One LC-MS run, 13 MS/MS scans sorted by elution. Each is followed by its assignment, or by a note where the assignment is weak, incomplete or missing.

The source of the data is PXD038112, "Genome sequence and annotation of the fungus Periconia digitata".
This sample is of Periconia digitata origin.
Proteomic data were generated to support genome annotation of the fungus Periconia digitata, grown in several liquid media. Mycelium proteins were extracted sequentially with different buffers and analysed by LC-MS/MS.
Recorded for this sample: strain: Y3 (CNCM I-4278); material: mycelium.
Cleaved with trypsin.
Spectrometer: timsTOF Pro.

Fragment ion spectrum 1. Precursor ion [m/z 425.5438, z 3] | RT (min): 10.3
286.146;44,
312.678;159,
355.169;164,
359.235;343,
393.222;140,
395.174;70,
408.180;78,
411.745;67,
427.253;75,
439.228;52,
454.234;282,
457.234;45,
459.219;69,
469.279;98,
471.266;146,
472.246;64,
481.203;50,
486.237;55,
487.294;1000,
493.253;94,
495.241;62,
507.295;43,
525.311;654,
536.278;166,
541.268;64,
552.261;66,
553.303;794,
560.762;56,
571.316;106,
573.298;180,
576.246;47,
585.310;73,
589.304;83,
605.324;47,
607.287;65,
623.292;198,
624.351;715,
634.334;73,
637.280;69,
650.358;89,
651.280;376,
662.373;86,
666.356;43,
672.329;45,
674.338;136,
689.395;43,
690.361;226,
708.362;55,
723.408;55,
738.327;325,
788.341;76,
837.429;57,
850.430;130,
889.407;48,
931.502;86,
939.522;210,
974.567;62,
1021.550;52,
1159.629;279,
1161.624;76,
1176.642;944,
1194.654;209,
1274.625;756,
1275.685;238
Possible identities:
1. RES(ph)VVHQLAR	near certain, 99%
Modifications: phosphorylation on S3 | Species: Periconia digitata | Order taken from the database: R1-E2, L8-R10
Interpreted peaks: b2 = 286.146, y5++ = 312.678, b3-H3PO4 = 355.169, y3 = 359.235, y7++ = 411.745, b4-H3PO4 = 454.234, y4-H2O = 469.279, y8-H2O++ = 486.237, y4 = 487.294, y8++ = 495.241, b5-H3PO4 = 553.303, y5 = 624.351, b5 = 651.280, b6-H3PO4 = 690.361, y6 = 723.408, b6 = 788.341, b8-H3PO4 = 931.502, precursor = 1274.625

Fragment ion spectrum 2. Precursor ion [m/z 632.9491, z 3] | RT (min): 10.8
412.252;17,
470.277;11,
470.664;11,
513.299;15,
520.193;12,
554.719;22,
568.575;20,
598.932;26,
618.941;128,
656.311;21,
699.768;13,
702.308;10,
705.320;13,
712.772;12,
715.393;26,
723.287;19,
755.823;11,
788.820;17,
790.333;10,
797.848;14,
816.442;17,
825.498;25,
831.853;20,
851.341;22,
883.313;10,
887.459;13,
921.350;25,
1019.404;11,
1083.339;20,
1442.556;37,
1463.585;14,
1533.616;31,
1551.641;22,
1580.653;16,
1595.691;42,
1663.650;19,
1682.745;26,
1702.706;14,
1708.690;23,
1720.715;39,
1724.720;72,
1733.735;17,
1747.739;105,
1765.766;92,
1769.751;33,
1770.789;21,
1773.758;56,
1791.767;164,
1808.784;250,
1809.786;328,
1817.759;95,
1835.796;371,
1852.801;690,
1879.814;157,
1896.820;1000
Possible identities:
1. KEETPATEAATTTTPPAK, carrying an iron(III) ion in place of three protons (+52.911 Da) at an undetermined site	toss-up, 40%
Interpreted peaks: y4 = 412.252, y5 = 513.299, y7 = 715.393, y15++ = 755.823, y8 = 816.442, precursor = 1896.820

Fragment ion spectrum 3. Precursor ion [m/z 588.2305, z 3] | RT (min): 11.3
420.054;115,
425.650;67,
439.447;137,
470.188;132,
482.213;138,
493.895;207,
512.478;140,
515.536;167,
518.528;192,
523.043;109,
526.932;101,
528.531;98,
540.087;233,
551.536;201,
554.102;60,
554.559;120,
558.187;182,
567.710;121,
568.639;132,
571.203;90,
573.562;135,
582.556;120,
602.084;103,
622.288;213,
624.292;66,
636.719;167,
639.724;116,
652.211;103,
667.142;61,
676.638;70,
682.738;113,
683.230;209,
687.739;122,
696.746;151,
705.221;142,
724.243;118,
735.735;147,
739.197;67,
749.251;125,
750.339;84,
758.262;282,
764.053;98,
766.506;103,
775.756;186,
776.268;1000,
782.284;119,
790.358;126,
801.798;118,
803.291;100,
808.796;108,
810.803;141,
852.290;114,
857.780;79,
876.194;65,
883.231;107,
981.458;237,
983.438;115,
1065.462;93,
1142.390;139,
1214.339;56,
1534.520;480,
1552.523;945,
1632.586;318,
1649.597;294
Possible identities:
1. IVDASENSSGQMNTTR and an iron(III) ion in place of three protons (+52.911 Da), position not fixed by the fragments	toss-up, 40%
Interpreted peaks: y9-H2O++ = 482.213, precursor-NH3+++ = 582.556, y5 = 622.288, y12++ = 682.738, y14++ = 775.756, y7-NH3 = 790.358, y9 = 981.458, y15-NH3 = 1632.586, y15 = 1649.597

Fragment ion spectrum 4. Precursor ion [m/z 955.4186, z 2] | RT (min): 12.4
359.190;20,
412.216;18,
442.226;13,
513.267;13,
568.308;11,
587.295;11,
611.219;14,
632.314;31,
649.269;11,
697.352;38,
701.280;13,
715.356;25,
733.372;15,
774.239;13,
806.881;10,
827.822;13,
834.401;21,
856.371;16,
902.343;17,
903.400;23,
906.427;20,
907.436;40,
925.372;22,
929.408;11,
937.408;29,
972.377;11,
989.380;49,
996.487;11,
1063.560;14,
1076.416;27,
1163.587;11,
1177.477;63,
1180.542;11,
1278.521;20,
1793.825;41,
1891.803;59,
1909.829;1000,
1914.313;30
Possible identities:
1. SLASATTTTSSSNS(ph)STAAGK	long shot, 35%
2. SLASATTTTSSSNSS(ph)TAAGK	long shot, 30%
3. SLASATTTTSSSNSST(ph)AAGK	long shot, 15%
Same sequence; the site is what is uncertain.
Species: Periconia digitata
Interpreted peaks (top candidate): b4 = 359.190, b5-H2O = 412.216, b6-H2O = 513.267, b7 = 632.314, y7 = 701.280, b8-H2O = 715.356, b8 = 733.372, b9 = 834.401, y9 = 902.343, y19-NH3++ = 903.400, precursor-H3PO4++ = 906.427, y10-NH3 = 972.377, y10 = 989.380, y11 = 1076.416, y12 = 1177.477, y13-H3PO4 = 1180.542, y13 = 1278.521, precursor = 1909.829

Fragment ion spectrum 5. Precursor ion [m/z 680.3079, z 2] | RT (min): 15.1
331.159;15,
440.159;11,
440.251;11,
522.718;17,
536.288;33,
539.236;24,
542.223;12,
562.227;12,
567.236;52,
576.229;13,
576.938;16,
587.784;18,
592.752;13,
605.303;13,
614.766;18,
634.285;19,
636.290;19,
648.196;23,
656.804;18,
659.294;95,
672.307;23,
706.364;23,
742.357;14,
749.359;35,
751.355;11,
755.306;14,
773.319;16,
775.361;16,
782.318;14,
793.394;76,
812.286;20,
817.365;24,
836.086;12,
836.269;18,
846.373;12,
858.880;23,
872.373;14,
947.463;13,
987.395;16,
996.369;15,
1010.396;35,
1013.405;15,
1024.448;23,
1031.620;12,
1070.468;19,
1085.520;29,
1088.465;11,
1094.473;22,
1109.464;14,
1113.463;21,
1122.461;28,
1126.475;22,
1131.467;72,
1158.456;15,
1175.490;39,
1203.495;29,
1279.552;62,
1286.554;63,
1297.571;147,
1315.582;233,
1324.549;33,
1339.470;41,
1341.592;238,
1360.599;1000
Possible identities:
1. IASGDVSTEEISK and an aluminium ion in place of three protons (+23.958 Da), position not fixed by the fragments	toss-up, 40%
Interpreted peaks: a6 = 539.236, b6 = 567.236, y5 = 605.303, y12-H2O++ = 614.766, y6 = 706.364, b8 = 755.306, y7 = 793.394, b10 = 1013.405, y10-H2O = 1070.468, y10 = 1088.465, b11 = 1126.475, y11-NH3 = 1158.456, y11 = 1175.490

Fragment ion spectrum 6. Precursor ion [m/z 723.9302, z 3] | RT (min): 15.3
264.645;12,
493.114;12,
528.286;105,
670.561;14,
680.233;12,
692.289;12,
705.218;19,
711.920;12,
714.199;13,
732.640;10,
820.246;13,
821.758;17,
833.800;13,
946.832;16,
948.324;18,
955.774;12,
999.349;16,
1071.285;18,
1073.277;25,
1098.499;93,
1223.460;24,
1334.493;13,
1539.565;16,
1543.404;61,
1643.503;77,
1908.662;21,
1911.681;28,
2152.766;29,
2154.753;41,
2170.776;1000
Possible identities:
1. MQEDEEGEAPGDSDVPANAR + an iron(III) ion in place of three protons (+52.911 Da) (site open)	toss-up, 40%
Interpreted peaks: y5++ = 264.645, y5 = 528.286, y16++ = 833.800, y18-H2O++ = 946.832, y11 = 1098.499, b14 = 1543.404

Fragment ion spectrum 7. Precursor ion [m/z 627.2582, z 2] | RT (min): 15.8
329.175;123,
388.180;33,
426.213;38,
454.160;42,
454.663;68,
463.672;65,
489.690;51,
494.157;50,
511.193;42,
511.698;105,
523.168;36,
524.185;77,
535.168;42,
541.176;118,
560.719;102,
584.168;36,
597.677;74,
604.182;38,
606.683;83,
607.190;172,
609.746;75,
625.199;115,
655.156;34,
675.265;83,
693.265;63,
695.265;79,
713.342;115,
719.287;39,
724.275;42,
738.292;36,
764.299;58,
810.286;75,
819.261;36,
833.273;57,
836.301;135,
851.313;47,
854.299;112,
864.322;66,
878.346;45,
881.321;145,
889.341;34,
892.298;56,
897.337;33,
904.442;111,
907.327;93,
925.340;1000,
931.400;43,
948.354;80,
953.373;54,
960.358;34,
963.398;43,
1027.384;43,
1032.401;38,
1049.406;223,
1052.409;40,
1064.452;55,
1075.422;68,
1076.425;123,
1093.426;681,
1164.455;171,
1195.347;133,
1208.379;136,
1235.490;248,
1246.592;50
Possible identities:
1. NSVSEPTDAPAAA, carrying an aluminium ion in place of three protons (+23.958 Da) at an undetermined site	very likely, 90%
Species: Periconia digitata
Interpreted peaks: y4 = 329.175, b4 = 388.180, b5-H2O = 523.168, b5 = 541.176, y8 = 713.342, b8-H2O = 836.301, b8 = 854.299, b9-H2O = 907.327, b9 = 925.340, y10 = 953.373, b11-H2O = 1075.422, b11 = 1093.426, b12 = 1164.455

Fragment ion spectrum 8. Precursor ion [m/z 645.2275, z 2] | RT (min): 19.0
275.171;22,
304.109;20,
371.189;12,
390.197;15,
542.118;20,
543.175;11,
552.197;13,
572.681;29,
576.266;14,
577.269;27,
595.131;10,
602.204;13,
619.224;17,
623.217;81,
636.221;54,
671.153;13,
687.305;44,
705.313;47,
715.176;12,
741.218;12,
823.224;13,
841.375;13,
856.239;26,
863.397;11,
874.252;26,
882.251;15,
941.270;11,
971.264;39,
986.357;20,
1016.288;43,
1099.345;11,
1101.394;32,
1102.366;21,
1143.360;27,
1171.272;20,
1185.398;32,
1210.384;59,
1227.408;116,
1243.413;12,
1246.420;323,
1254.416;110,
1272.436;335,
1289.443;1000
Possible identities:
1. STDIDEWDQK, carrying an iron(III) ion in place of three protons (+52.911 Da) at an undetermined site	toss-up, 40%
Interpreted peaks: y2 = 275.171, b3 = 304.109, y3 = 390.197, precursor-H2O++ = 636.221, y5-NH3 = 741.218, y6-NH3 = 856.239, b7-H2O = 882.251, y7 = 986.357, b9 = 1143.360, y9-NH3 = 1185.398, precursor = 1289.443

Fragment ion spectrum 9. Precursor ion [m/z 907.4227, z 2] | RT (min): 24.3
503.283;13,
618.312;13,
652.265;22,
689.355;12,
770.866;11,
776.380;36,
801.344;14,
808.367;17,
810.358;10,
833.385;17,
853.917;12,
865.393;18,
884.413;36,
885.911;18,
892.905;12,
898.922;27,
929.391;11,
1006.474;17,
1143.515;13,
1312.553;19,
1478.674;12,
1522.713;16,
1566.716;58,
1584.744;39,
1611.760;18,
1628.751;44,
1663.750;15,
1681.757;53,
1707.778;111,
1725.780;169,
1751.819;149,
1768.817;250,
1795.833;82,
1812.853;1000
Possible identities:
1. ANPSTTVITESADISQR, carrying an aluminium ion in place of three protons (+23.958 Da) at an undetermined site	toss-up, 40%
Interpreted peaks: y4 = 503.283, y5 = 618.312, y6 = 689.355, y7 = 776.380, precursor-NH3++ = 898.922, y8 = 929.391, y10 = 1143.515, y15-NH3 = 1611.760, y15 = 1628.751, y16-NH3 = 1725.780

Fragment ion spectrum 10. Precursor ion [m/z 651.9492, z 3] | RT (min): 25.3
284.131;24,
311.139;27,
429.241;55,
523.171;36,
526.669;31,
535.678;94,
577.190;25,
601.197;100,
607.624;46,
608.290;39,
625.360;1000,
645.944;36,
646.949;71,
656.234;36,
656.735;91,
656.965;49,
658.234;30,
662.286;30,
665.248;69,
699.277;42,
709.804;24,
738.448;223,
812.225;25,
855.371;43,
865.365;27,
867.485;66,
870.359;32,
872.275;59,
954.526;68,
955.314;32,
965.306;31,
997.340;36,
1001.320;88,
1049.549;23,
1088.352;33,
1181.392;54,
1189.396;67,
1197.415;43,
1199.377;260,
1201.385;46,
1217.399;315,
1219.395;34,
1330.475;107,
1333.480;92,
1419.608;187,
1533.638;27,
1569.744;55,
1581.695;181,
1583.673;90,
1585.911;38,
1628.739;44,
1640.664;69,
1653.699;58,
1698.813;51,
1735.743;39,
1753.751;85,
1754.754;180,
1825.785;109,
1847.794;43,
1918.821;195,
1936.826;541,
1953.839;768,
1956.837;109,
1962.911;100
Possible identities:
1. EATAYGPEQSELPVNPAK plus an iron(III) ion in place of three protons (+52.911 Da), site not determined	very likely, 90%
Species: Periconia digitata
Interpreted peaks: y4 = 429.241, y6 = 625.360, precursor-H2O+++ = 645.944, y13++ = 709.804, y7 = 738.448, y8 = 867.485, b8 = 872.275, y9 = 954.526, b11-NH3 = 1199.377, y14 = 1581.695, y16-H2O = 1735.743, y16 = 1753.751, precursor = 1953.839

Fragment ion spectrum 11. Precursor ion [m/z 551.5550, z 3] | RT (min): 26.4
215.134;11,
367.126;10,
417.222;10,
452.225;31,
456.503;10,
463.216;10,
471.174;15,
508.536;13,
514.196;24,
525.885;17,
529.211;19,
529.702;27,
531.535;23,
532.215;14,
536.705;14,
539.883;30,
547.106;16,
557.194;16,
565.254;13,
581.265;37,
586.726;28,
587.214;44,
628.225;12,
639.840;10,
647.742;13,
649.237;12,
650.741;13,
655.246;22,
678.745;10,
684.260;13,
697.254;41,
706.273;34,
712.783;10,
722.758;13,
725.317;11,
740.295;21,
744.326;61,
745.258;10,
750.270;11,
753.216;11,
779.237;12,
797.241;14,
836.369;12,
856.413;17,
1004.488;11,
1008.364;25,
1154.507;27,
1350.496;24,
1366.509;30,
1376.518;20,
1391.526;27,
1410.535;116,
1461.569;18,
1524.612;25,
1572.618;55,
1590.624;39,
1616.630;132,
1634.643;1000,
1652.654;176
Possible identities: none found

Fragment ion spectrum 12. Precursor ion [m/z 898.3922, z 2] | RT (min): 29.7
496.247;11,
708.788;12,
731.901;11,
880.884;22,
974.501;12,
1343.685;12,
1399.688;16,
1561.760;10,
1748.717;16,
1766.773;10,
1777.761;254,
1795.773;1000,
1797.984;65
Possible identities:
1. LAQAINESYGSLDSFK plus an iron(III) ion in place of three protons (+52.911 Da), site not determined	toss-up, 40%
Interpreted peaks: y4 = 496.247, precursor = 1795.773

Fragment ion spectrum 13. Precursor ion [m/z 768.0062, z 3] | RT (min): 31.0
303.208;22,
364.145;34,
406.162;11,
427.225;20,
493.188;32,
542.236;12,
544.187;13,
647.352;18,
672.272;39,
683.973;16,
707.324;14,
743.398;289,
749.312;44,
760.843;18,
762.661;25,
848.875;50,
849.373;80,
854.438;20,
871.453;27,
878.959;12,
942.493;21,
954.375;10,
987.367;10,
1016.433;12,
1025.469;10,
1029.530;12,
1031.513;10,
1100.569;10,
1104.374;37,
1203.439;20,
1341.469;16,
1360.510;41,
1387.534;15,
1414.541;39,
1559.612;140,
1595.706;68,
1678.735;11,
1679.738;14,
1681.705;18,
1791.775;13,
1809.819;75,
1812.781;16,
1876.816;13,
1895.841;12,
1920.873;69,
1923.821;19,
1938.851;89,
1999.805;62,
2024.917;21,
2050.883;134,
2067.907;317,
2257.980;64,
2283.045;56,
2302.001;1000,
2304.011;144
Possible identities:
1. SFEELTVDEVASAQPDIDKR and an iron(III) ion in place of three protons (+52.911 Da), position not fixed by the fragments	very likely, 90%
Species: Periconia digitata
Interpreted peaks: y2 = 303.208, b3 = 364.145, int. FEE = 406.162, y7-H2O++ = 427.225, b4 = 493.188, b6 = 707.324, y6 = 743.398, y15++ = 848.875, y15++ isotope = 849.373, y7-NH3 = 854.438, y7 = 871.453, y8 = 942.493, y18-H2O++ = 1025.469, y9 = 1029.530, y10 = 1100.569, b12 = 1360.510, b14 = 1559.612, y14 = 1595.706, y15-H2O = 1678.735, y15-NH3 = 1679.738, y16-H2O = 1791.775, y16 = 1809.819, y17-H2O = 1920.873, y17 = 1938.851, b18 = 1999.805, y18-NH3 = 2050.883, y18 = 2067.907, precursor = 2302.001